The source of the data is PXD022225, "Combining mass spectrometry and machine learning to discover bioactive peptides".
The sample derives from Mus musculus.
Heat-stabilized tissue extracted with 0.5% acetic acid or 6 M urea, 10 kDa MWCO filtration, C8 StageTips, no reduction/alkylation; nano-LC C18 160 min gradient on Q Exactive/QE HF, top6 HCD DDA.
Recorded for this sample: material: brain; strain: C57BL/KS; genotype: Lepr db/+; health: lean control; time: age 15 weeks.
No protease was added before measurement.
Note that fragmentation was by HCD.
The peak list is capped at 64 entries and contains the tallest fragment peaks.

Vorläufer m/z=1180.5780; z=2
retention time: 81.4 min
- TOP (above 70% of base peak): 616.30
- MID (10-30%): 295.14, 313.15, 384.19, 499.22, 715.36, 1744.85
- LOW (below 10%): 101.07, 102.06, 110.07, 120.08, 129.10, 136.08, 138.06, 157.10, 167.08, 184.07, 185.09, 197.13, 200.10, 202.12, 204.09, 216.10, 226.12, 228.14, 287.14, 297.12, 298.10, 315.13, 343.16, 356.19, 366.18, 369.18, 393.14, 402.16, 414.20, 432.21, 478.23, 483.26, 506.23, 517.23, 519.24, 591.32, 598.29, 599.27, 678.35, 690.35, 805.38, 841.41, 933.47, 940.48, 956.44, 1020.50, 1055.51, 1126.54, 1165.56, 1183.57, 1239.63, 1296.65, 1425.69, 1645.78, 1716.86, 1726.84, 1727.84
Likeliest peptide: LNDYLADKSYIEGYVPSQADV
P(correct): 0.99
Close rivals: n/a
Modified residues: none | Chemical formula: C106H158N24O37 | Calculated monoisotopic mass: 2359.1220 Da | Mass error: +8.2 ppm | Intensity explained: 86% | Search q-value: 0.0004 | Residues whose order the peaks leave open: L1-N2, L5-A6, G13-Y14, Q18-V21
Fragment matches:
* 432.21 = y4+
* 519.24 = y5+
* 616.30 = y6+
* 715.36 = y7+
* 228.14 = b2+
* 343.16 = b3+
* 506.23 = b4+
* 690.35 = b6+
* 805.38 = b7+
* 933.47 = b8+
* 1020.50 = b9+
* 1183.57 = b10+
* 1296.65 = b11+
* 1425.69 = b12+
* 1645.78 = b14+
* 1744.85 = b15+
* 414.20 = y4-H2O+
* 598.29 = y6-H2O+
* 599.27 = y6-NH3+
* 1165.56 = b10-H2O+
* 1726.84 = b15-H2O+
* 1055.51 = b19-H2O++
* 478.23 = a4+
* 1716.86 = a15+
* 157.10 = internal-PS-CO
* 167.08 = internal-PS-H2O
* 185.09 = internal-PS
* 197.13 = internal-VP
* 200.10 = internal-QA
* 216.10 = internal-SQ
* 287.14 = internal-SQA
* 295.14 = internal-PSQ-H2O
* 313.15 = internal-PSQ
* 315.13 = internal-QAD
* 384.19 = internal-PSQA
* 393.14 = internal-NDY
* 402.16 = internal-SQAD
* 499.22 = internal-PSQAD
* 101.07 = imm Q
* 102.06 = imm E
* 136.08 = imm Y
* 1727.84 = b15-H2O+ M+1